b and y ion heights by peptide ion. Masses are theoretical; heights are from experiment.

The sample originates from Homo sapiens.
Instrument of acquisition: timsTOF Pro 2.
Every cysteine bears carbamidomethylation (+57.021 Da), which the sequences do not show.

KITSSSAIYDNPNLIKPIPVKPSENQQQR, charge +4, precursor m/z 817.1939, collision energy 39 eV
760.913 = 100.00 = y13 2+, 533.774 = 79.93 = b10 2+, 655.844 = 71.34 = y11 2+, 881.502 = 66.31 = y15 2+, 696.344 = 65.58 = b13 2+
1043.592 = 61.28 = y18 2+, 445.210 = 60.21 = y7 2+, 824.960 = 60.21 = y14 2+, 1076.604 = 53.42 = b20 2+, 675.367 = 52.69 = b7
476.261 = 47.68 = b9 2+, 1239.659 = 45.87 = y21 2+, 788.451 = 45.17 = b8, 557.784 = 44.80 = y9 2+, 604.330 = 44.80 = b6
1520.818 = 44.09 = y13, 1066.542 = 41.21 = b10, 1100.614 = 40.14 = y19 2+, 673.338 = 37.99 = y5, 1310.681 = 37.65 = y11
889.412 = 37.28 = y7, 986.465 = 36.91 = y8, 639.322 = 32.98 = b12 2+, 493.736 = 32.62 = y8 2+, 951.515 = 24.38 = b9
978.544 = 20.07 = b18 2+, 1180.584 = 17.92 = b11

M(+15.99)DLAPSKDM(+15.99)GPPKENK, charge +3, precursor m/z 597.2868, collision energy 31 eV
623.808 = 100.00 = y11 2+, 447.191 = 94.82 = b4, 765.352 = 92.72 = b14 2+, 1021.433 = 82.37 = b9, 263.070 = 81.35 = b2
672.335 = 75.63 = y12 2+, 764.395 = 71.48 = y14 2+, 700.831 = 67.87 = b13 2+, 631.276 = 63.23 = b6, 615.346 = 60.11 = y5
916.456 = 43.53 = y8, 821.909 = 40.41 = y15 2+, 376.154 = 36.79 = b3

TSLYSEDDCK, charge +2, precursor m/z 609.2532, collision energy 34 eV
916.335 = 100.00 = y7, 753.272 = 88.72 = y6, 307.143 = 71.97 = y2, 537.197 = 52.29 = y4, 1029.419 = 45.19 = y8
666.240 = 43.09 = y5, 1116.451 = 36.82 = y9, 302.171 = 16.32 = b3

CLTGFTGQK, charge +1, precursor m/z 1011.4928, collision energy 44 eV
637.330 = 100.00 = y6, 579.260 = 90.62 = b5, 680.307 = 81.88 = b6, 738.378 = 81.88 = y7, 375.170 = 80.62 = b3
332.193 = 63.13 = y3, 433.241 = 62.50 = y4

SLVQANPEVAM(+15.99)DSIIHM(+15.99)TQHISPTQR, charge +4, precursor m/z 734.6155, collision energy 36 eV
499.287 = 100.00 = b5, 701.394 = 73.73 = y6, 963.962 = 72.36 = y16 2+, 300.192 = 59.42 = b3, 588.310 = 57.37 = y5
501.278 = 55.52 = y4, 838.453 = 44.46 = y7, 607.801 = 40.09 = y10 2+, 613.330 = 38.94 = b6, 890.444 = 38.48 = y15 2+
789.414 = 38.26 = y13 2+, 676.330 = 37.33 = y11 2+, 1214.595 = 36.18 = y10, 999.480 = 34.57 = y17 2+, 832.930 = 34.33 = y14 2+
419.730 = 32.96 = y7 2+, 732.872 = 32.03 = y12 2+, 1049.501 = 32.03 = b19 2+, 1049.014 = 31.10 = y18 2+, 1162.062 = 29.49 = y20 2+
1113.536 = 25.34 = y19 2+, 1219.084 = 25.12 = y21 2+, 428.250 = 23.05 = b4, 1067.559 = 22.58 = y9, 1351.654 = 22.12 = y11
534.283 = 20.28 = y9 2+, 966.512 = 18.43 = y8, 1464.738 = 15.67 = y12, 1254.602 = 5.53 = y22 2+

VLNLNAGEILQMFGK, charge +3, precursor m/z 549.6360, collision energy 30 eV
717.874 = 100.00 = y13 2+, 682.388 = 82.71 = b7, 547.289 = 71.34 = y10 2+, 660.853 = 65.82 = y12 2+, 924.515 = 44.12 = b9
811.431 = 27.56 = b8, 604.311 = 17.65 = y11 2+

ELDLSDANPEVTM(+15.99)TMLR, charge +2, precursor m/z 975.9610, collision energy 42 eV
1207.581 = 100.00 = y10, 768.374 = 87.11 = y6, 358.161 = 67.19 = b3, 471.245 = 61.82 = b4, 558.277 = 58.06 = b5
858.384 = 53.22 = b8, 1183.548 = 51.61 = b11, 867.443 = 43.02 = y7, 744.341 = 41.41 = b7, 1093.538 = 40.33 = y9
1393.645 = 32.79 = y12

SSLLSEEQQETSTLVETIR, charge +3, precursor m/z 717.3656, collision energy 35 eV
918.525 = 100.00 = y8, 617.314 = 80.18 = b6, 617.362 = 67.53 = y5, 638.841 = 59.72 = y11 2+, 702.870 = 53.22 = y12 2+
875.429 = 47.07 = y15 2+, 1131.516 = 43.19 = b10, 518.293 = 40.26 = y4, 288.155 = 37.33 = b3, 746.357 = 37.01 = b7
389.251 = 35.72 = y3, 401.239 = 35.40 = b4, 730.446 = 32.47 = y6, 831.493 = 31.49 = y7, 1019.573 = 30.83 = y9
1148.616 = 28.56 = y10, 1276.674 = 27.93 = y11, 1002.474 = 25.98 = b9, 288.203 = 21.75 = y2, 416.250 = 13.96 = y7 2+
767.391 = 7.79 = y13 2+

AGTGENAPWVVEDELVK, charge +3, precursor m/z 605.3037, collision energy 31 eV
601.258 = 100.00 = b7, 732.377 = 83.06 = y6, 607.327 = 79.98 = y10 2+, 764.388 = 58.69 = y13 2+, 884.390 = 46.53 = b9
930.514 = 43.04 = y8, 1082.526 = 42.60 = b11, 831.446 = 38.26 = y7, 983.458 = 26.95 = b10, 1116.594 = 25.66 = y9
1284.683 = 18.70 = y11, 465.761 = 13.05 = y8 2+, 603.335 = 6.52 = y5

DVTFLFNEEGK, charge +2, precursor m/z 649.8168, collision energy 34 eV
836.415 = 100.00 = y7, 316.150 = 59.91 = b3, 576.303 = 55.86 = b5, 723.331 = 53.17 = y6, 576.262 = 47.75 = y5
1084.531 = 39.65 = y9, 983.483 = 37.84 = y8, 837.414 = 19.82 = b7, 463.219 = 12.61 = b4

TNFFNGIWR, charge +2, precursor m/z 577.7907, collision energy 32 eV
645.347 = 100.00 = y5, 792.415 = 55.42 = y6, 939.484 = 47.19 = y7, 531.304 = 45.02 = y4, 1053.526 = 37.23 = y8

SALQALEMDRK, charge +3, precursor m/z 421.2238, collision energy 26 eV
791.408 = 100.00 = y6, 990.504 = 82.28 = y8, 495.755 = 79.79 = y8 2+, 418.241 = 77.83 = y3, 552.298 = 68.46 = y9 2+
549.281 = 65.04 = y4, 678.324 = 49.76 = y5, 303.214 = 47.29 = y2, 862.445 = 38.43 = y7, 587.816 = 16.75 = y10 2+

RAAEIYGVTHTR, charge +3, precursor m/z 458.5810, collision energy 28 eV
538.280 = 100.00 = y9 2+, 514.273 = 96.29 = y4, 609.317 = 93.99 = y11 2+, 600.312 = 90.33 = b11 2+, 428.225 = 77.88 = b4
670.363 = 66.80 = y6, 573.799 = 59.91 = y10 2+, 961.510 = 40.55 = b9

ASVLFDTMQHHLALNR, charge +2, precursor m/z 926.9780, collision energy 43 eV
371.229 = 100.00 = b4, 723.426 = 80.62 = y6, 289.162 = 79.59 = y2, 402.246 = 78.52 = y3, 633.324 = 75.39 = b6
473.283 = 61.28 = y4, 988.544 = 56.01 = y8, 258.145 = 49.73 = b3, 586.367 = 42.41 = y5, 865.412 = 42.41 = b8
860.485 = 34.55 = y7, 1220.632 = 31.42 = y10